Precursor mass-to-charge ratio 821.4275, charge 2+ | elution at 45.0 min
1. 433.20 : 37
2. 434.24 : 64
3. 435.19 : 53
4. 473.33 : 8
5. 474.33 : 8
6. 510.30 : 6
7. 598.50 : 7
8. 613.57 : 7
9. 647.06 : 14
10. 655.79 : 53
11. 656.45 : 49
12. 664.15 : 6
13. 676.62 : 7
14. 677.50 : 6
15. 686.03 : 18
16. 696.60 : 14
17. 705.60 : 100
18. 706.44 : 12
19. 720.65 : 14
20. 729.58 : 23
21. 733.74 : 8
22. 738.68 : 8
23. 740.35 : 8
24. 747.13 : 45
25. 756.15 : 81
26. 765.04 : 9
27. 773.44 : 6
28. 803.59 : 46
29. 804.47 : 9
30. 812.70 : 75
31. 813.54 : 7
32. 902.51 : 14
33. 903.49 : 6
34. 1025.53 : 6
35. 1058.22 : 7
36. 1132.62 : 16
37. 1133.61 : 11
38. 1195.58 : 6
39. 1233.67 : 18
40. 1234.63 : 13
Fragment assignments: {"y7+": 773.44, "y8+": 902.51, "y10+": 1132.62, "y11+": 1233.67, "y12++": 686.03, "y13++": 729.58, "y14++": 765.04, "b5+": 510.30, "b7+": 740.35, "b9+": 1025.53, "b11+": 1195.58, "b11++": 598.50, "b12++": 655.79, "b13++": 705.60, "y13-H2O++": 720.65, "b14++ or y14-H2O++": 756.15, "precursor-H2O++": 812.70, "y8+ M+1": 903.49, "y10+ M+1": 1133.61, "y11+ M+1": 1234.63}
Best candidate: IASHTTEERGLN[Deamidated]VTL, very strong, 98%
Modifications: deamidation on N12; Formula: C69H116N20O26; Explained intensity: 54%; Bond coverage: 11 of 14; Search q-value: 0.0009; Measured neutral mass: 1640.840 Da; Order not fixed by the main ion series: T6-E7, G10-L11, T14-L15

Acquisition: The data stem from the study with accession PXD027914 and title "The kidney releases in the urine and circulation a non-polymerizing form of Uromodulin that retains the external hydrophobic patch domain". The sample analysed here came from Homo sapiens. The sample: method: Orbitrap Fusion Lumos, chymotrypsin digest, CID. Cleaved with chymotrypsin. Precursors were fragmented using CID. The fragment scans are low resolution (about ±0.5 m/z).